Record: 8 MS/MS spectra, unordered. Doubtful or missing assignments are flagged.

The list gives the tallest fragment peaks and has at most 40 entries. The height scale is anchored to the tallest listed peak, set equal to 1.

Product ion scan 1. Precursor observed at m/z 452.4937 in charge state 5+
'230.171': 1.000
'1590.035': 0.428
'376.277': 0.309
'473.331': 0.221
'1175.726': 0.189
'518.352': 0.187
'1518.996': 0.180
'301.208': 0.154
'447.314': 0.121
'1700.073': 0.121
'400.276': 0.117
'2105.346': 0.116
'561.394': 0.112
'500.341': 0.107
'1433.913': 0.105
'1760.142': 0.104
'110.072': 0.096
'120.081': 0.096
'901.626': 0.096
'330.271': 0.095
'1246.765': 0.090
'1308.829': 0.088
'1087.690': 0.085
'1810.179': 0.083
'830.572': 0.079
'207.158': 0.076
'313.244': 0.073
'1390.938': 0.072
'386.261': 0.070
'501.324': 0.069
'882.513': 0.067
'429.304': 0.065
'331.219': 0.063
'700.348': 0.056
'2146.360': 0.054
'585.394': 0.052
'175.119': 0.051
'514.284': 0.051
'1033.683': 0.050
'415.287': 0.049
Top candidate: none found

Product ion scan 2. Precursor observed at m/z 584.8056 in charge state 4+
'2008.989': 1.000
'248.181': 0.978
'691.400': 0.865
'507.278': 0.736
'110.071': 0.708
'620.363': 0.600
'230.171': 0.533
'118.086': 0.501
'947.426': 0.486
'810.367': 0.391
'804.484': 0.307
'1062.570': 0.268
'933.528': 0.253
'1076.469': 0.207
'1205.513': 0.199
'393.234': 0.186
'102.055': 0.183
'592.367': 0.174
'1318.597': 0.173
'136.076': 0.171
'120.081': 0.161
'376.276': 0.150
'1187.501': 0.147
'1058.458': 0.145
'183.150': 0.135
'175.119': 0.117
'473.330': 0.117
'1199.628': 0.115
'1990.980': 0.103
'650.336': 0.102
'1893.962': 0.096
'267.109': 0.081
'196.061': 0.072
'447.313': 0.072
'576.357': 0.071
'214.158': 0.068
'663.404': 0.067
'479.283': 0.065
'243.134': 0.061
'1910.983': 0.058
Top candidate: unidentified

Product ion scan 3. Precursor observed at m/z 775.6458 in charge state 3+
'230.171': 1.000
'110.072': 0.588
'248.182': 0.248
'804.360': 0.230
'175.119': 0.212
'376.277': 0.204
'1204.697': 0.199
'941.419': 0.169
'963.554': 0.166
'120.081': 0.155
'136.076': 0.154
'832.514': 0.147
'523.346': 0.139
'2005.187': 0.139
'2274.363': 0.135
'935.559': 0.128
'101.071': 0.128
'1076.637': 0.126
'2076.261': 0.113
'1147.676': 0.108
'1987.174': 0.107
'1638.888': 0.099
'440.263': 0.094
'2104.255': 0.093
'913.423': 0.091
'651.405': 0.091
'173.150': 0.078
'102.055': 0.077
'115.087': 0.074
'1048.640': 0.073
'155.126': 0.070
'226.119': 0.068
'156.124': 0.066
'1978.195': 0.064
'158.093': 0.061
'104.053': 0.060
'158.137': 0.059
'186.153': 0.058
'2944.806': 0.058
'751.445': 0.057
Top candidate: [TMT6plex]-DGTDWC[Carbamidomethyl]C[Carbamidomethyl]WAHDHC[Carbamidomethyl]YGR, probability 55%
Annotated peaks: 110.072 = immonium H, 136.076 = immonium Y, 158.093 = y1-NH3, 175.119 = y1, 230.171 = cleaved tag, 804.360 = b5

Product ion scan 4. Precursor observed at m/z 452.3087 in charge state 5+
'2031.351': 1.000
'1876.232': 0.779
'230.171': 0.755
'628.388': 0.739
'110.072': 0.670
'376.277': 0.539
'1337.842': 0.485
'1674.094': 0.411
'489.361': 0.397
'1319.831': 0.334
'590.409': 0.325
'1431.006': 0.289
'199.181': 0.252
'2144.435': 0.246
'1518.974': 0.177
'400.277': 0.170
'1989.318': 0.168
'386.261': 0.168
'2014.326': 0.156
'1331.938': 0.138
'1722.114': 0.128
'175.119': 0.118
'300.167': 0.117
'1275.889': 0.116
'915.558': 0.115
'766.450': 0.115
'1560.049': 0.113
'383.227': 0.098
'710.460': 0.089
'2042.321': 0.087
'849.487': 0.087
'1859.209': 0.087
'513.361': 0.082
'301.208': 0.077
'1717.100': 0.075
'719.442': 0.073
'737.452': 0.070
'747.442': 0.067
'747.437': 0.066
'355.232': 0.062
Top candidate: [TMT6plex]-GLLK[TMT6plex]K[TMT6plex]INSVLQK[TMT6plex], probability 40%
Annotated peaks: 230.171 = cleaved tag, 376.277 = y1, 400.277 = b2, 513.361 = b3

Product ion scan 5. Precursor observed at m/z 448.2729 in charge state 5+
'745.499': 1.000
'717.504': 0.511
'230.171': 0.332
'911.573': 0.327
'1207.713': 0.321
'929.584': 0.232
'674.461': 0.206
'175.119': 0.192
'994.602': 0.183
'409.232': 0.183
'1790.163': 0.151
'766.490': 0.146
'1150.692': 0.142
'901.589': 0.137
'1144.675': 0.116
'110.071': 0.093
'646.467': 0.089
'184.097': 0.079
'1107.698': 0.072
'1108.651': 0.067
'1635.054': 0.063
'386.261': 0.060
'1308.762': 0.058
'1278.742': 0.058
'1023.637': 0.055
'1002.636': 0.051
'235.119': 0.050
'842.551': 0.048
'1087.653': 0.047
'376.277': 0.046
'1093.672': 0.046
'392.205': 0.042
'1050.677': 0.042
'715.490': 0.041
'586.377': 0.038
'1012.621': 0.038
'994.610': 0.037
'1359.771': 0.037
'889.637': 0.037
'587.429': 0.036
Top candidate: not identified

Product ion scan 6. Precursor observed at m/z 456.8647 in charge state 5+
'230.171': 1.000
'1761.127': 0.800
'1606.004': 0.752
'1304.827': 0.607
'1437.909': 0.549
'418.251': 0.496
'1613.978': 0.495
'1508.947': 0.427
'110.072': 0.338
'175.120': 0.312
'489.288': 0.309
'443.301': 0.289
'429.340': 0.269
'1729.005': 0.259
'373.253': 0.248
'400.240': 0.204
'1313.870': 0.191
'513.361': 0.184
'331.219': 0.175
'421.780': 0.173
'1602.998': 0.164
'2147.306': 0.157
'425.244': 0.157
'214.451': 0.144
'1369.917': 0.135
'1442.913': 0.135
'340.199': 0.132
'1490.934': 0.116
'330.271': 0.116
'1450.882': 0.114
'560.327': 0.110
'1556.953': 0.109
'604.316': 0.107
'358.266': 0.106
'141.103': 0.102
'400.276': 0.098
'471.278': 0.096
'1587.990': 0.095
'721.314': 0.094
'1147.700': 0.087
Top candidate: [TMT6plex]-TPK[TMT6plex]GTRDLSPQHMVVR, probability 30%
Annotated peaks: 110.072 = immonium H, 175.120 = y1, 230.171 = cleaved tag, 331.219 = b1, 373.253 = y3, 400.276 = a2, 421.780 = b4^2+

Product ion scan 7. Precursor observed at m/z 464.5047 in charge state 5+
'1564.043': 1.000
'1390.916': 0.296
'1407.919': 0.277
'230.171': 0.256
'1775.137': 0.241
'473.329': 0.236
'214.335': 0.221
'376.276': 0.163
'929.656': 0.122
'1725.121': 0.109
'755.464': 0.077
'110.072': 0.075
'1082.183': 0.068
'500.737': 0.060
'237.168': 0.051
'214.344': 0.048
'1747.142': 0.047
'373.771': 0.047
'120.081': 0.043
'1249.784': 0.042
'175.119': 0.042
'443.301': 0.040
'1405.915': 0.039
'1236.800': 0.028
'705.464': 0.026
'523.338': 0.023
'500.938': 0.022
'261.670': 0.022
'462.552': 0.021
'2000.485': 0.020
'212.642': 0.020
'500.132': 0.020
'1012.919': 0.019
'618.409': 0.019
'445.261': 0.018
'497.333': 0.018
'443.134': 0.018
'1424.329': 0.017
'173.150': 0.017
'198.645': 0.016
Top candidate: [TMT6plex]-K[TMT6plex]FEK[TMT6plex]NLTLLAPK[TMT6plex], probability 40%
Annotated peaks: 120.081 = immonium F, 230.171 = cleaved tag, 237.168 = y2^2+, 376.276 = y1, 473.329 = y2, 1747.142 = a9, 1775.137 = b9

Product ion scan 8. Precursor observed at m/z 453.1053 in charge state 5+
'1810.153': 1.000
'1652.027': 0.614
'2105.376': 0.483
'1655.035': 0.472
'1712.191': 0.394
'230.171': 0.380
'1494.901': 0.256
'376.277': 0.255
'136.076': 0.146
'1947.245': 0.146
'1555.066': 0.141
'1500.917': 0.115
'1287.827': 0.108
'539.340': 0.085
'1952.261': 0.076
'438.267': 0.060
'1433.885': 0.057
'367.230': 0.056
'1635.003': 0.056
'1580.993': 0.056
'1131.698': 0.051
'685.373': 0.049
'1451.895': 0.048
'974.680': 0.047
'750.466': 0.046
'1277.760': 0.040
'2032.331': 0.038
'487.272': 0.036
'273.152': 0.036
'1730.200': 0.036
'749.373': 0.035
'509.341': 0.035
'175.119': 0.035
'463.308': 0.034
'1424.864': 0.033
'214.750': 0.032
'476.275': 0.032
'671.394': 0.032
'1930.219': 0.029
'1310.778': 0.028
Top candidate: [TMT6plex]-DLTTILTK[TMT6plex]LK[TMT6plex]AK[TMT6plex], probability 30%
Annotated peaks: 230.171 = cleaved tag, 376.277 = y1

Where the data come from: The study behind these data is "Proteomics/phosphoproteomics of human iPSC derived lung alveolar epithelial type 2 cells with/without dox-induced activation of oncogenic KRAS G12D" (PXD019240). Source species: Homo sapiens. Enzyme: trypsin. Acquired on Q Exactive HF-X. Processing: isotope clusters collapsed and converted to charge 1; other peaks left as measured.